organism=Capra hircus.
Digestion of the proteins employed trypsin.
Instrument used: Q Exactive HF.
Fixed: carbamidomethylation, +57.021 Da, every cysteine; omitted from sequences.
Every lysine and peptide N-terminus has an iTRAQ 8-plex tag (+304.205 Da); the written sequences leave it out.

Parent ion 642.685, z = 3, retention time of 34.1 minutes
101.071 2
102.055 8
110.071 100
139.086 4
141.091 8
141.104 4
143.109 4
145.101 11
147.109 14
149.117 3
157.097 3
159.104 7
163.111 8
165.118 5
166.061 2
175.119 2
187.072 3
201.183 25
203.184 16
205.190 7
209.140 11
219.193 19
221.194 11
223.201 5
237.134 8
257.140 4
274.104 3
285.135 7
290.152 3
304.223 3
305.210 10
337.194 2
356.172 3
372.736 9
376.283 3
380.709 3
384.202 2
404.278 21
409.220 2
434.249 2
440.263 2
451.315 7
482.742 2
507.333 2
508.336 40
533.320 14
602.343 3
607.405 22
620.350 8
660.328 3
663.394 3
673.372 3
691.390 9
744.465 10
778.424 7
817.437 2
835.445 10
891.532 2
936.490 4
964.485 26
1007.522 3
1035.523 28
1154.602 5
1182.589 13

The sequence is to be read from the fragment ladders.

The precursor, m/z 642.685 with charge state 3+, has neutral mass 1925.033 Da.

y ladder (C-terminus first), start = water + proton (19.018):
y1 451.315: +432.297 = K(+304.21)
y2 508.336: +57.021 = G
y3 607.405: +99.069 = V
y4 744.465: +137.060 = H
y5 891.532: +147.067 = F
The whole peptide (MH+) lies 1034.51 above the last y ion, matching a gap, not read here

b series, N-terminal end first, starting from the mass of a proton (1.007):
b1 404.278: +403.271 = V with the terminal +304.21
b2 533.320: +129.042 = E
b3 620.350: +87.030 = S
b4 691.390: +71.040 = A
b5 778.424: +87.034 = S
b6 835.445: +57.021 = G
b7 964.485: +129.040 = E
b8 1035.523: +71.038 = A
b9 1182.589: +147.066 = F

Peptide match VESASGEAFHVGK; calc. mass 1925.047 Da.

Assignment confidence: confident, 99%
Ions assigned: 102.06 (imm E); 110.07 (imm H); 157.10 (internal VG); 187.07 (internal GE); 209.14 (internal HV-CO); 237.13 (internal HV); 257.14 (internal FH-CO); 274.10 (internal SGE); 285.14 (internal FH); 305.21 (cleaved tag); 356.17 (internal AFH); 372.74 (y4++); 376.28 (a1); 384.20 (internal FHV); 404.28 (b1); 451.32 (y1); 508.34 (y2); 533.32 (b2); 602.34 (b3-H2O); 607.41 (y3); 620.35 (b3); 660.33 (b10++); 663.39 (a4); 691.39 (b4); 744.47 (y4); 778.42 (b5); 817.44 (b6-H2O); 835.45 (b6); 891.53 (y5); 936.49 (a7); 964.49 (b7); 1007.52 (a8); 1035.52 (b8); 1154.60 (a9); 1182.59 (b9)